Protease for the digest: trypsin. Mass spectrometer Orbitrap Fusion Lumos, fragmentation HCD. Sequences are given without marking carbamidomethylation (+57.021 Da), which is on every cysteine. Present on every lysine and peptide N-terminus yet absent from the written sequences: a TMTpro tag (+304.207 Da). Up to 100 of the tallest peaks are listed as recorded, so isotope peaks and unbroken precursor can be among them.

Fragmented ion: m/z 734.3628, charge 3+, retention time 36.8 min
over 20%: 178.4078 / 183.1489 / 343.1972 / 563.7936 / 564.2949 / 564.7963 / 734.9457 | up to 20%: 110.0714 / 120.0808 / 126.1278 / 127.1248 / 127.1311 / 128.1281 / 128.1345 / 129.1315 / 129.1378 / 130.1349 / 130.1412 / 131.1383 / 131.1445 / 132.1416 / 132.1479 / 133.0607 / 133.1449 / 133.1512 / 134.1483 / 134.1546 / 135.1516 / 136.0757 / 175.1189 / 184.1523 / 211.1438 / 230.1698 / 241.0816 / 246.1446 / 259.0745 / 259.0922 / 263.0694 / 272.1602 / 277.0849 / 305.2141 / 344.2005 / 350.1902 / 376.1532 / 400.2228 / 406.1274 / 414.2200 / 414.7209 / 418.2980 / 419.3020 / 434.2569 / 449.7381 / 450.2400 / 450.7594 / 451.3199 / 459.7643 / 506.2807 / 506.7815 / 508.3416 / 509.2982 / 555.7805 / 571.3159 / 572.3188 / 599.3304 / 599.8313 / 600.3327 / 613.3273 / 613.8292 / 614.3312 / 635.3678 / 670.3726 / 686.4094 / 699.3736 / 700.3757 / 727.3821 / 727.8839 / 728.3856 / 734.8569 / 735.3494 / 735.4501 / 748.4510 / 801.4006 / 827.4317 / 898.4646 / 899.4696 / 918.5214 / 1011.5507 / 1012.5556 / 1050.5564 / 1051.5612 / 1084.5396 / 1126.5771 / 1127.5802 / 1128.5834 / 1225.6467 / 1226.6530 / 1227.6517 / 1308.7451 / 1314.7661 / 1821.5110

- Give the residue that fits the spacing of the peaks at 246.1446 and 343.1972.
  Delta = 97.0526; match: proline (P) (residue mass 97.0528).

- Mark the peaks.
  b7^2 iso1 (564.2949) | b7^2 (563.7936) | b7^2 iso2 (564.7963) | y3 (343.1972) | tag reporter (132.1479) | tag reporter (129.1315) | b8^2 iso1 (613.8292) | tag reporter (133.1512) | tag reporter (128.1345) | tag reporter (133.1449) | b5^2 (449.7381) | tag reporter (131.1445) | b8^2 (613.3273) | tag reporter (130.1349) | tag reporter (127.1311) | tag reporter (134.1546) | tag reporter (128.1281) | tag reporter (130.1412) | tag reporter (132.1416) | tag reporter (127.1248) | tag reporter (134.1483) | tag reporter (135.1516) | tag reporter (129.1378) | b4^2 (414.2200) | b2 (571.3159) | tag reporter (126.1278) | tag reporter (131.1383) | b10^2 (727.3821) | b7 iso1 (1127.5802) | b5^2 iso1 (450.2400) | b8^2 iso2 (614.3312) | tag ion (305.2141) | b4^2 iso1 (414.7209) | b3 (699.3736) | b7 (1126.5771) | b6^2 (506.2807) | b1 (434.2569) | y3 iso1 (344.2005) | b6^2 iso1 (506.7815) | y2 (246.1446) | b2 iso1 (572.3188) | b3^2 (350.1902) | b4 (827.4317) | b5 (898.4646) | b5 iso1 (899.4696) | H immonium (110.0714) | M[Oxidation]EE internal (406.1274) | LDM[Oxidation] internal (376.1532) | b3 iso1 (700.3757) | b7 iso2 (1128.5834) | b6 (1011.5507) | b8 (1225.6467) | b6 iso1 (1012.5556)

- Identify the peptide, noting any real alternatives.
  EHQQALDVLDM[Oxidation]EEPIN (99%)

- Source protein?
  Cell division cycle protein 16 homolog (CDC16, Q13042), residues 85 to 100.

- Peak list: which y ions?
  y2 and y3.